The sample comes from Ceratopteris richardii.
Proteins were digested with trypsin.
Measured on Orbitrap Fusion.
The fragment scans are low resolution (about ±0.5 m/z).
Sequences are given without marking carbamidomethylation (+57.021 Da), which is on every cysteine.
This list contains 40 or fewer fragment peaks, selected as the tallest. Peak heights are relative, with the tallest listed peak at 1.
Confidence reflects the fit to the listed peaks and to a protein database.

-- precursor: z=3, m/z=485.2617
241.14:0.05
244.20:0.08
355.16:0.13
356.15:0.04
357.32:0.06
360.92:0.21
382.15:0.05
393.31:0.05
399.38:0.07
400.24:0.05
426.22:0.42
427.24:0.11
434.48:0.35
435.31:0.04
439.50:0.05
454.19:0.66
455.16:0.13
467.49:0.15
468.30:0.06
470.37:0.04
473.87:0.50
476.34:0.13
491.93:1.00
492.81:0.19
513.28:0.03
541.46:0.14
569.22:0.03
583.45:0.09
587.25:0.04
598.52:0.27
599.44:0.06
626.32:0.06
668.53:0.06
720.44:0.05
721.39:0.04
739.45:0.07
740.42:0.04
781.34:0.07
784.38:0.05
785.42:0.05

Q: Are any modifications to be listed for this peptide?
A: Modifications to report: none.

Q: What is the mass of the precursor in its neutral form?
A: Evaluating 3 × (m/z − 1.00728) gives 1452.763 Da.

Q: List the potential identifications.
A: EENVDFHLLLPK
ID confidence: 0.99

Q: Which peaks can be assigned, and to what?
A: 244.20 (y2), 355.16 (b3-H2O), 357.32 (y3), 360.92 (y6++), 434.48 (y7++), 454.19 (b4-H2O), 455.16 (b4-H2O M+1), 470.37 (y4), 491.93 (y8++), 541.46 (y9++), 569.22 (b5-H2O), 583.45 (y5), 587.25 (b5), 598.52 (y10++), 720.44 (y6)

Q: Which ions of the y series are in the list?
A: y2, y3, y4, y5, y6, y7, y8, y9 and y10.

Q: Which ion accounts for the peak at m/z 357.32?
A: Peak at m/z 357.32, assigned y3: the last 3 residues (LPK), charge 1+.

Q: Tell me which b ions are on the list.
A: b5.